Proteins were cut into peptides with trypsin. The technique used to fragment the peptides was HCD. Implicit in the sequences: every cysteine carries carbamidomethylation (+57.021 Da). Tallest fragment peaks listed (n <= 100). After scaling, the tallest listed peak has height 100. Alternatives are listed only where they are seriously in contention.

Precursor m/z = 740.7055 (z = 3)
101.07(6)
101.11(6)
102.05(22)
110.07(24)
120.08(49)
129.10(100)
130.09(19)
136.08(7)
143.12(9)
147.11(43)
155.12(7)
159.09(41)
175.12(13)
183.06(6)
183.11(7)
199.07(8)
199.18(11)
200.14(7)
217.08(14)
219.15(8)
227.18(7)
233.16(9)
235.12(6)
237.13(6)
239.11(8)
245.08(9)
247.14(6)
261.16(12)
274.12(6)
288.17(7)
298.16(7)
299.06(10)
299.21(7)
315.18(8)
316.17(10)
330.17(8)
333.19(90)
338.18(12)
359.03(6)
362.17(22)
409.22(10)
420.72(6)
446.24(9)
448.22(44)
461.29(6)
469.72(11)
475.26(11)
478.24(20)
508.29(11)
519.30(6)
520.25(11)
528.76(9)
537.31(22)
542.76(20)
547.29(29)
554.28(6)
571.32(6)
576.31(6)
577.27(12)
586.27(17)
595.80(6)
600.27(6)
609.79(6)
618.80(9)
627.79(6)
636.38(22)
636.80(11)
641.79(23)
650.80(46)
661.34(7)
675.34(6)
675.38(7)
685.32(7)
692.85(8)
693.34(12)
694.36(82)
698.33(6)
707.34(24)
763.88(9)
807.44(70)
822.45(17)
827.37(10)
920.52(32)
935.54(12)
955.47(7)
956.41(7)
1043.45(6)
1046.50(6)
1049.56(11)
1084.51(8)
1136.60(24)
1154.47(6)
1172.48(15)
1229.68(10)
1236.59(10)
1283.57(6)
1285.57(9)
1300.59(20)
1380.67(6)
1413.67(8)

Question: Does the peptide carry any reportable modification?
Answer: Yep: oxidation on M8.

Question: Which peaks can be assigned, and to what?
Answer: 147.11: y1, 333.19: y2, 448.22: y3, 547.29: y4, 694.36: y5, 807.44: y6, 920.52: y7, 1049.56: y8, 1136.60: y9, 1380.67: y11, 1046.50: y18++, 200.14: b2, 299.21: b3, 537.31: b5, 636.38: b6, 420.72: b8++, 955.47: b9, 478.24: b9++, 1084.51: b10, 542.76: b10++, 586.27: b11++, 1300.59: b12, 650.80: b12++, 1413.67: b13, 707.34: b13++, 763.88: b14++, 129.10: y1-H2O, 130.09: y1-NH3, 315.18: y2-H2O, 316.17: y2-NH3, 183.11: b2-NH3, 519.30: b5-H2O, 469.72: b9-NH3++, 577.27: b11-H2O++, 1236.59: b12-CH4SO, 1283.57: b12-NH3, 641.79: b12-H2O++, 698.33: b13-H2O++, 101.11: a1, 199.07: int. ES-H2O, 199.18: int. II-CO, 217.08: int. ES, 219.15: int. FV-CO, 227.18: int. II, 233.16: int. IF-CO, 237.13: int. HV, 239.11: int. TH, 245.08: int. DE, 247.14: int. FV, 261.16: int. IF, 330.17: int. SEI, 338.18: int. VTH, 362.17: int. FVD, 409.22: int. AVTH, 475.26: int. IFVD, 102.05: imm E, 110.07: imm H, 120.08: imm F, 159.09: imm W

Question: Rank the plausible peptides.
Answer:
  KAVTHVGM(+15.99)DESEIIFVDWK (confidence 99%)